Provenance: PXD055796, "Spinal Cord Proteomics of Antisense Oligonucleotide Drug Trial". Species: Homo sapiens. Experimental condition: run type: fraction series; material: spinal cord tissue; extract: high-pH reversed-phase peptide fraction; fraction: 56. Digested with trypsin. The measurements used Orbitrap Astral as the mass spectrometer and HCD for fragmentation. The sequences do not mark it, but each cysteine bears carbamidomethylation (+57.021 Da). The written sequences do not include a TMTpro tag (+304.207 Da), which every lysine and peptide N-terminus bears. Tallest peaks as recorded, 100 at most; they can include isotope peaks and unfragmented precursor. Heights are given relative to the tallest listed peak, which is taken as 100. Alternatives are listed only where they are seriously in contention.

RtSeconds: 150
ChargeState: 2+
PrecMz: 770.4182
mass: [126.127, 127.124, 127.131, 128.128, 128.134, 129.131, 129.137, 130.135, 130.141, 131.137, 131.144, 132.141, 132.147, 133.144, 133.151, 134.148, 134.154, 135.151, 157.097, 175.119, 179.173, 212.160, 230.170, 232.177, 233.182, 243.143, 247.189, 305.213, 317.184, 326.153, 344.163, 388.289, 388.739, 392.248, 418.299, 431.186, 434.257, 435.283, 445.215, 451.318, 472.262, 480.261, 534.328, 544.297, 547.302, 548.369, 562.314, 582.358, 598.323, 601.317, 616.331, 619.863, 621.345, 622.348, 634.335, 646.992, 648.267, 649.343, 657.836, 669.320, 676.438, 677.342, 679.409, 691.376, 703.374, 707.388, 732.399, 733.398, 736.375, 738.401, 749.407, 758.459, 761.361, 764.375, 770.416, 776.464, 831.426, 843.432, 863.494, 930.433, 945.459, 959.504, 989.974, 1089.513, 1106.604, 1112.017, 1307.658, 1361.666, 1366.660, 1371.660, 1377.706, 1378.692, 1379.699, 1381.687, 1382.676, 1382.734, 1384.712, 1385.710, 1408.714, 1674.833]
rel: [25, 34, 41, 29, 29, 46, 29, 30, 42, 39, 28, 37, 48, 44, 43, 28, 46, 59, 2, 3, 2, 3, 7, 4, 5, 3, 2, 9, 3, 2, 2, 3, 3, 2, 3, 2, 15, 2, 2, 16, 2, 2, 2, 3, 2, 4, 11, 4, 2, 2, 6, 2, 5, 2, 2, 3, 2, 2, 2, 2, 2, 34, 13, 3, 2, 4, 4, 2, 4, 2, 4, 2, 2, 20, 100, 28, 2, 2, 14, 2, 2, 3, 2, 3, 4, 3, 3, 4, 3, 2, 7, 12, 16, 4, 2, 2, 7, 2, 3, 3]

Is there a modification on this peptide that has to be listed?
No, none.

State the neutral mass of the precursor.
1538.822 Da, found by subtracting 1.00728 from the m/z and multiplying the difference by 2.

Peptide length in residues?
The peptide has 8 residues.

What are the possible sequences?
EQDSPPMK (confident)

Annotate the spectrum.
451.318 y1 +K
582.358 y2 +M
679.409 y3 +P
776.464 y4 +P
388.739 y4²⁺
863.494 y5 +S
434.257 b1 +E
562.314 b2 +Q
677.342 b3 +D
764.375 b4 +S
1089.513 b7 +PPM
544.297 b2-H2O
534.328 a2
649.343 a3
736.375 a4
770.416 parent²⁺
326.153 internal PPM
305.213 intact tag
126.127 reporter ion
127.124 reporter ion
127.131 reporter ion
128.128 reporter ion
128.134 reporter ion
129.131 reporter ion
129.137 reporter ion
130.135 reporter ion
130.141 reporter ion
131.137 reporter ion
131.144 reporter ion
132.141 reporter ion
132.147 reporter ion
133.144 reporter ion
133.151 reporter ion
134.148 reporter ion
134.154 reporter ion
135.151 reporter ion

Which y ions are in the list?
y1, y2, y3, y4 and y5.

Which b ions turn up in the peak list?
b1, b2, b3, b4 and b7.

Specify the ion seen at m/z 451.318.
m/z 451.318 is due to y1, that is, the last residue (K), charge 1+.

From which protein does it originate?
Reticulon-1 (RTN1, Q16799), residues 484 to 491.